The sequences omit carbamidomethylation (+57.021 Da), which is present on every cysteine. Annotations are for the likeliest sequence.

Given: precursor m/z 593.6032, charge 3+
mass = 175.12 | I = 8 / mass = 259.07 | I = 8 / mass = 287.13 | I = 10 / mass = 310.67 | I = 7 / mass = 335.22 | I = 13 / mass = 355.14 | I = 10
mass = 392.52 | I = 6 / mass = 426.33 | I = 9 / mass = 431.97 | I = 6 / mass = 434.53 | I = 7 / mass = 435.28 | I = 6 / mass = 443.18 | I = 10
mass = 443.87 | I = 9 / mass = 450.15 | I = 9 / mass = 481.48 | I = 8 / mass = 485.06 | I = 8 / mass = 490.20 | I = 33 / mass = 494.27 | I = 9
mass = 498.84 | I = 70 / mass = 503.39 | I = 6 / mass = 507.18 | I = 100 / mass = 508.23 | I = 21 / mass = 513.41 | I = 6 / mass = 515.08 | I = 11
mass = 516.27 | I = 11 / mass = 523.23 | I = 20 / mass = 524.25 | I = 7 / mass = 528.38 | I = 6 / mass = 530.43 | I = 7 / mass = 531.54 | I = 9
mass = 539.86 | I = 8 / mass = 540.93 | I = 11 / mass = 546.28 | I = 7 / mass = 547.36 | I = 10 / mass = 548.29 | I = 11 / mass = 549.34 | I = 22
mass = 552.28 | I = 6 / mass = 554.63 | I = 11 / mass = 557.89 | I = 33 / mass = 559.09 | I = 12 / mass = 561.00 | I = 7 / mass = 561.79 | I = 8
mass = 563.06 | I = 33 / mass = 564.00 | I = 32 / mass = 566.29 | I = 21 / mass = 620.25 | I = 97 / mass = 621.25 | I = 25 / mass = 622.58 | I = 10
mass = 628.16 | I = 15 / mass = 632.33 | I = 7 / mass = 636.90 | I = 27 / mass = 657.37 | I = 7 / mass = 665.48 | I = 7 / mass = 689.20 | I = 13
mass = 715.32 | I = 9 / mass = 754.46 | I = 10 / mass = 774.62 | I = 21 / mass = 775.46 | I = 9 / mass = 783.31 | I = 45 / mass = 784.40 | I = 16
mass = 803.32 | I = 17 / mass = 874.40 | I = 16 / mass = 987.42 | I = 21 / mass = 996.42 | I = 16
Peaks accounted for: 175.12: y1, 310.67: y5^2, 335.22: y2, 434.53: b7^2, 450.15: y3, 498.84: b8^2, 507.18: y4, 508.23: y4 M+1, 513.41: y8^2, 620.25: y5, 621.25: y5 M+1, 636.90: b10^2, 665.48: b11^2, 754.46: b6, 783.31: y6, 784.40: y6 M+1, 803.32: b13^2, 996.42: b8
Candidate: M[+15.9949]IHELNNQYIGDCR (very strong)
Chemical formula: C73H115N23O25S2
Error: +0.1 ppm
Bonds covered: 8 of 13
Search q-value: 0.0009
Organism: Trypanosoma cruzi
Measured neutral mass: 1777.788 Da

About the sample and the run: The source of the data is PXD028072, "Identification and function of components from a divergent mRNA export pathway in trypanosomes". Derived from Trypanosoma cruzi Dm28c. Conditions of this sample: strain: Dm28c; treatment: pull-down bait TcSub2. Proteolytic enzyme: trypsin. Run on LTQ Orbitrap XL ETD. Fragment m/z values are accurate only to about 0.5.